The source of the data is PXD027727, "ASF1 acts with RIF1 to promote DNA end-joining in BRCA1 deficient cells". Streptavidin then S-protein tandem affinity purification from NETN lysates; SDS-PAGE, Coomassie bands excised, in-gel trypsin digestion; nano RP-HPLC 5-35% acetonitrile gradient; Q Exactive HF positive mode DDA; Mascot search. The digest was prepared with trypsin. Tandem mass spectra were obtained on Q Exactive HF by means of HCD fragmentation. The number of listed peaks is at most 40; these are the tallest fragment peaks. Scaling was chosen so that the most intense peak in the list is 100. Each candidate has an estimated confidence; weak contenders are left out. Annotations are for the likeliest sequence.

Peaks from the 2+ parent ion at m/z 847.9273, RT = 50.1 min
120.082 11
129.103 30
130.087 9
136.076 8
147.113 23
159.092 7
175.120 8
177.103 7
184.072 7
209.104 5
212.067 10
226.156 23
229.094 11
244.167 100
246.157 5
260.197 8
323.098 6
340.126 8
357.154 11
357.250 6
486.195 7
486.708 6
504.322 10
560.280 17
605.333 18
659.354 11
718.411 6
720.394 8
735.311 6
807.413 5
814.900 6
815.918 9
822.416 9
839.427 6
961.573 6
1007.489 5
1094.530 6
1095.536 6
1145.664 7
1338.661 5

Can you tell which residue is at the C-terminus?
Lysine, written K.

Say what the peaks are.
244.17 y2, 129.10 y1-H2O, 226.16 y2-H2O, 147.11 y1, 605.33 y10(2+), 357.15 b3, 229.09 b2, 120.08 immonium F, 212.07 b2-NH3, 504.32 y4, 130.09 y1-NH3, 720.39 y6, 340.13 b3-NH3, 1145.66 y10-CH4SO, 486.20 b4, 961.57 y8, 357.25 y3

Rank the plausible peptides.
NNQETM[Oxidation]IKTDFLPK
Chance of being right: 0.99
Could also be: none

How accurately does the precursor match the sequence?
Calculation gives m/z 847.9245, hence an error of +3.3 ppm.

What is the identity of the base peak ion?
Identity of m/z 244.167: y2 - the last 2 residues (PK), charge 1+.

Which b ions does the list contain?
b2, b3 and b4.

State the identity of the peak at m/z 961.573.
The m/z 961.573 peak is y8, meaning the last 8 residues (IKTDFLPK), charge 1+.